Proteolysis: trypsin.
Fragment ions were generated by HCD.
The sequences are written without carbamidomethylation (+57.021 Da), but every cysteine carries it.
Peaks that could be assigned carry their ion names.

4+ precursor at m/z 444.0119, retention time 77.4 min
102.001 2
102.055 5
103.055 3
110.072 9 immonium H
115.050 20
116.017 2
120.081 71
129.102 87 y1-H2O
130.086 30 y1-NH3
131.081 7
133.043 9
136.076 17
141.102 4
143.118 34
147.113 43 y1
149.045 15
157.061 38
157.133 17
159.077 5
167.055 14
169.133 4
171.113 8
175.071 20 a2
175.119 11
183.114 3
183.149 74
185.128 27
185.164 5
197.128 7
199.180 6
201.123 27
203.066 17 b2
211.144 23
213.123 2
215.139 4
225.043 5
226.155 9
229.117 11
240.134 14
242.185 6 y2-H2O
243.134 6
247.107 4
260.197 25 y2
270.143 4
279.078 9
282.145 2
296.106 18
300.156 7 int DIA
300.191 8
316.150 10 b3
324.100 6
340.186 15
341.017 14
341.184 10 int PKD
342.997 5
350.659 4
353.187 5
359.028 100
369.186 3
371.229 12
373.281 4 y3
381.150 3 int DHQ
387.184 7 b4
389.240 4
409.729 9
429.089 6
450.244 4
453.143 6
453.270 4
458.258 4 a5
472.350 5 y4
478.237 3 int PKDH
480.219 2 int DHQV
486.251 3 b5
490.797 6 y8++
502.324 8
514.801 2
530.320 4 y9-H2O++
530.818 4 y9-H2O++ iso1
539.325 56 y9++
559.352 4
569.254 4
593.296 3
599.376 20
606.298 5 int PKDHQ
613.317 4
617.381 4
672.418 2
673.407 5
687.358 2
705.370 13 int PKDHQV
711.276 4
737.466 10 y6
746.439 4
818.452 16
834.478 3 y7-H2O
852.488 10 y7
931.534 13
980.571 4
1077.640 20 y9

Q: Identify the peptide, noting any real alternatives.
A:
* SDIAVPIPKDHQVLIK | very strong, 99%

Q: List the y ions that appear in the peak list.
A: y1, y2, y3, y4, y6, y7, y8 and y9.

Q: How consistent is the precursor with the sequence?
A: Since the calculated m/z is 444.0122, the error works out to -0.6 ppm.

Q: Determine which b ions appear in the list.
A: b2, b3, b4 and b5.